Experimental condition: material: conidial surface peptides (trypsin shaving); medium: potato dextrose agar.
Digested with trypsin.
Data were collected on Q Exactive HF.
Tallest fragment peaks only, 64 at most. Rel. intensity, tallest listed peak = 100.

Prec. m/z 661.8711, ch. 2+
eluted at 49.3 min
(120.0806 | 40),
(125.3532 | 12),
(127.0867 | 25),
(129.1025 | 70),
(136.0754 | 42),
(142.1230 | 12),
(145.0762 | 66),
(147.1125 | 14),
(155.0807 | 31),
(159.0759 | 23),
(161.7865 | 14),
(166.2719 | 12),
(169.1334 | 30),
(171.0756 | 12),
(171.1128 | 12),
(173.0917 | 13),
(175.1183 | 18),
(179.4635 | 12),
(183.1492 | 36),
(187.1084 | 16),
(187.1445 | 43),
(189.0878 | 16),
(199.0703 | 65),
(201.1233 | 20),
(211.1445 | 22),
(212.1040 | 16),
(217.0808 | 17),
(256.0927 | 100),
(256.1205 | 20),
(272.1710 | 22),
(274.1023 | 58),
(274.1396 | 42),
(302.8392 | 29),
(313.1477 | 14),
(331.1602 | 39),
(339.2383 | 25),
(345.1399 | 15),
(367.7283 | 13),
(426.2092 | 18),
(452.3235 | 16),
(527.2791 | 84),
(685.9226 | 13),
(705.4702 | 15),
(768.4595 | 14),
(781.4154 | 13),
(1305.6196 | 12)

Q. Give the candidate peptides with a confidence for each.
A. DTGAPIKIPVGPGT
Estimated probability: 99%

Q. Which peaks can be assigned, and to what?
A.
* 159.0759 = y2-H2O
* 189.0878 = a2
* 199.0703 = b2-H2O
* 212.1040 = internal-GPG
* 217.0808 = b2
* 256.0927 = b3-H2O
* 274.1023 = b3
* 274.1396 = y3
* 313.1477 = y4-H2O
* 331.1602 = y4
* 339.2383 = internal-PIK
* 345.1399 = b4
* 452.3235 = internal-PIKI
* 527.2791 = y6
* 768.4595 = y8

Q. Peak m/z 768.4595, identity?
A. The m/z 768.4595 peak is y8, meaning the last 8 residues (KIPVGPGT), charge 1+.

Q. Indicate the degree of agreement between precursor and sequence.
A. Expected m/z 661.8694; deviation +2.6 ppm.

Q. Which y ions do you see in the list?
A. y3, y4, y6 and y8.